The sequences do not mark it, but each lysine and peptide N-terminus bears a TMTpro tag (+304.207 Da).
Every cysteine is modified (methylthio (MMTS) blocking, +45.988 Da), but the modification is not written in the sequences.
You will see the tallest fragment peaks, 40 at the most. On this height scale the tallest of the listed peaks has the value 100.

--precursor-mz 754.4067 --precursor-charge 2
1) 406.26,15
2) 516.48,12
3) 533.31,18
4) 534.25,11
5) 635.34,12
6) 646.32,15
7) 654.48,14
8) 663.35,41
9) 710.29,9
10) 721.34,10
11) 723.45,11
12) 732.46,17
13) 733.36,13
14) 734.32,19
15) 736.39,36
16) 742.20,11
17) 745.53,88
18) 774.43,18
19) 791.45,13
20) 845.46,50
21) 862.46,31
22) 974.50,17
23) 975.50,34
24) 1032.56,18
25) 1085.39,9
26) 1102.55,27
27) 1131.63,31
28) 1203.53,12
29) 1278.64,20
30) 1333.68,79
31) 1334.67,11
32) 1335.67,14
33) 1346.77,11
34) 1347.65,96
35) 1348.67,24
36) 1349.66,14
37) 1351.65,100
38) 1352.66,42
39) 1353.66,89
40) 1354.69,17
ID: TQEAGALGVSDR 0.99
Mods: only the fixed ones
Formula: C56[13C]7H107N17[15N]2O23
Explained intensity: 48%
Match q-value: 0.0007
Protein match: Synemin (SYNM, O15061)
Position in protein: 1476-1487
Observed mass: 1506.799 Da
Order not fixed by the main ion series: S10-D11
Identified fragments: 533.31 (y5), 845.46 (y9), 974.50 (y10), 1102.55 (y11), 406.26 (b1), 663.35 (b3), 734.32 (b4), 791.45 (b5), 862.46 (b6), 975.50 (b7), 1032.56 (b8), 1131.63 (b9), 1333.68 (b11), 635.34 (a3), 646.32 (y6 or b3-NH3), 774.43 (y8 or b5-NH3), 745.53 (parent-H2O++), 1334.67 (b11 M+1)

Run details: Biological source: Homo sapiens. Sample details: strain: neuroblastoma cell line expressing inducible ALK-BirA*; material: cells; extract: streptavidin pull-down of biotinylated proteins. The peptides come from proteins digested with trypsin. The spectra come from Orbitrap Fusion Lumos, and fragmentation was by CID. Fragment tolerance: 0.5 m/z.